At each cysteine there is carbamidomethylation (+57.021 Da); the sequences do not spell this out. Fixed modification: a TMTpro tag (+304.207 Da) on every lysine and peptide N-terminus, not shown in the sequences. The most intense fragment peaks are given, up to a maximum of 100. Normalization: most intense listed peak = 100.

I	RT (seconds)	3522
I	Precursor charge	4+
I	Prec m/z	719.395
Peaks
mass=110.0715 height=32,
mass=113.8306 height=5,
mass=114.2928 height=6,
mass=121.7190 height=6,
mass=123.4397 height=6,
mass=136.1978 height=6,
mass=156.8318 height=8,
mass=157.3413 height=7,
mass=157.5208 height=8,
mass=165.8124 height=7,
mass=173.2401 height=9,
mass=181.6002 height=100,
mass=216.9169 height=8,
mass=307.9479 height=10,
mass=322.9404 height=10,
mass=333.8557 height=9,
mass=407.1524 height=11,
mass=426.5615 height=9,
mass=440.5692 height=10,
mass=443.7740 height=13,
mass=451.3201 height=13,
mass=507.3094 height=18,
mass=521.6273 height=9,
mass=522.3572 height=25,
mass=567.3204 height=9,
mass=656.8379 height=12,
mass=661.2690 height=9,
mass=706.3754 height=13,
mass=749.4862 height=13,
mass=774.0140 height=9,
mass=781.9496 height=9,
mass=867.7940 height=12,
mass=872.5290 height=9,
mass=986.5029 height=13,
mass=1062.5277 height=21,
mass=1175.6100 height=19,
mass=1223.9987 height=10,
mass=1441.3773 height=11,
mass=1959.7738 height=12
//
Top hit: TTPDDLDLHVIYDVSHNIAK (confidence 0.90)
Modified residues: only the fixed ones; Elemental formula: C116[13C]14H206N28[15N]4O40; Intensity explained: 39%; Bond coverage: 9 of 19; Taxon: Mus musculus; Precursor neutral mass: 2873.551 Da; Termini: one end was not made by the enzyme; Order not shown by the fragments: T1-T2, P3-D7, I11-S15, N17-I18
Identified fragments:
m/z 451.32: y1 +K
m/z 522.36: y2 +A
m/z 749.49: y4 +NI
m/z 443.77: y5++ +H
m/z 781.95: y11++
m/z 521.63: y11+++
m/z 567.32: y12+++ +H
m/z 507.31: b2 +TT
m/z 1062.53: b7
m/z 1175.61: b8 +L
m/z 656.84: b9++ +H
m/z 706.38: b10++ +V
m/z 110.07: H immonium

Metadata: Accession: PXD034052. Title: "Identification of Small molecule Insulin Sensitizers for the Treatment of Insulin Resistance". This one is from Mus musculus. Sample conditions: multiplex: pooled TMTpro-16plex channels of mixed experimental conditions. The proteins were cleaved with trypsin. Acquired on Orbitrap Eclipse with HCD.